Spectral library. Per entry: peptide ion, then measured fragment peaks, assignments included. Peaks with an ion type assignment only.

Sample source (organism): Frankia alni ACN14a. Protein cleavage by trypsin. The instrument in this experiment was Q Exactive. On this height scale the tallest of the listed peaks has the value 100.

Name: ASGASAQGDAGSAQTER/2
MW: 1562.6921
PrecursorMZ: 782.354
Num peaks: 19
175.119 10 y1
198.088 25 b3-H2O
216.098 25 b3
259.141 7 a4
269.123 9 b4-H2O
287.135 11 b4
356.158 11 b5-H2O
405.209 7 y3
427.194 6 b6-H2O
445.204 8 b6
691.330 7 y6
748.361 41 y7
819.392 49 y8
934.432 12 y9
991.443 100 y10
1102.467 22 y11-NH3
1119.491 51 y11
1190.555 21 y12
1277.578 27 y13
Probability: 0.99

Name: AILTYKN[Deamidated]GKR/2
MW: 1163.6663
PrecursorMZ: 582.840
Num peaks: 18
84.082 28 immonium K-NH3
86.097 41 immonium L/I
112.087 5 immonium R-NH3
136.076 14 immonium Y
157.109 5 y1-H2O
157.134 54 a2
175.119 100 y1
185.129 50 b2
298.213 6 b3
360.236 39 y3
381.251 4 b4-H2O
434.238 22 y7 2+
475.263 41 y4
490.781 33 y8 2+
603.359 16 y5
766.416 20 y6
867.467 35 y7
980.556 23 y8
Probability: 0.99